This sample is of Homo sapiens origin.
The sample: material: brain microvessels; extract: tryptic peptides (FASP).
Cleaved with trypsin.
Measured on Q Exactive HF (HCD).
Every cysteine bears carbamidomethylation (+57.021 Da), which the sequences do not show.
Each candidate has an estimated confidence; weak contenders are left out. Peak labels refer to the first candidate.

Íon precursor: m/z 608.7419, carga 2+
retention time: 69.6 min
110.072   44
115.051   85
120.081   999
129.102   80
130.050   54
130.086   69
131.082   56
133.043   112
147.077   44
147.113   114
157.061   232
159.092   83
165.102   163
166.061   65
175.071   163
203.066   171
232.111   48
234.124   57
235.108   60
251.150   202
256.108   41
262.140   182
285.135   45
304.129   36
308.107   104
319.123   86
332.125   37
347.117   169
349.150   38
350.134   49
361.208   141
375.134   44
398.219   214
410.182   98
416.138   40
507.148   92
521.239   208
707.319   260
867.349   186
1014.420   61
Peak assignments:
y1 +K: 147.113
y2 +D: 262.140
y3 +V: 361.208
y4 +C: 521.239
y5 +W: 707.319
y6 +C: 867.349
y7 +F: 1014.420
b2 +SD: 203.066
b3 +F: 350.134
y1-H2O: 129.102
y1-NH3: 130.086
b3-H2O: 332.125
a2: 175.071
internal FC: 308.107
internal CW-CO: 319.123
internal CW: 347.117
internal CVD: 375.134
internal CWC: 507.148
immonium F: 120.081
immonium C(cam): 133.043
immonium W: 159.092
Peptide call: SDFCWCVDK (confident)
Mods: only the fixed ones
Theoretical neutral mass: 1215.4689 Da
Neutral mass: 1215.469 Da
Residues whose order the peaks leave open: S1-D2